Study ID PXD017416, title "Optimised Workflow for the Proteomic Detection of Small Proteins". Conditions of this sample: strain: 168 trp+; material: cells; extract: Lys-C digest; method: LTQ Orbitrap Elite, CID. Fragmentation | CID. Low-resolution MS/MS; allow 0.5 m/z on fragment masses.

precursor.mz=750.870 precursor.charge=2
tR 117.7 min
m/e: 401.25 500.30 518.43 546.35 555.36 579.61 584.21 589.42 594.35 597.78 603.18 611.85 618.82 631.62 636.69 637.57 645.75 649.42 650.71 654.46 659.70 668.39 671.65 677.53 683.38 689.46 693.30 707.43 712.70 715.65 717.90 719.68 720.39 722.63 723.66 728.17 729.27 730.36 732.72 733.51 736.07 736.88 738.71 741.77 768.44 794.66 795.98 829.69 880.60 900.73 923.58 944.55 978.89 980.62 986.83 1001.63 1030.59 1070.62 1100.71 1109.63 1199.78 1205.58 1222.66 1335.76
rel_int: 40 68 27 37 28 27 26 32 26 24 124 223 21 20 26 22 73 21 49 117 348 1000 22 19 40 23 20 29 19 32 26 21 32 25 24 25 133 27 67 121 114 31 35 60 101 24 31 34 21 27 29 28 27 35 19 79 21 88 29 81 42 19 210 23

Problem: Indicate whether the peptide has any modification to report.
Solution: The answer is no.

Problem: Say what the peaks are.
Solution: 733.51 (y6), 944.55 (y8 +PN), 1001.63 (y9 +G), 1100.71 (y10 +V), 401.25 (b3 +DER), 500.30 (b4 +V), 654.46 (b6 +GP), 768.44 (b7 +N), 980.62 (b9 +PD), 1109.63 (b10 +E), 1222.66 (b11 +L), 611.85 (b11^2), 1335.76 (b12 +L), 668.39 (b12^2), 1205.58 (b11-NH3), 659.70 (b12-H2O^2)

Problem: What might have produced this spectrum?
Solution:
1. DERVGPNPDELLF 99%

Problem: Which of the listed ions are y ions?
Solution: y6, y8, y9 and y10.

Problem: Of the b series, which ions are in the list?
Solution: b3, b4, b6, b7, b9, b10, b11 and b12.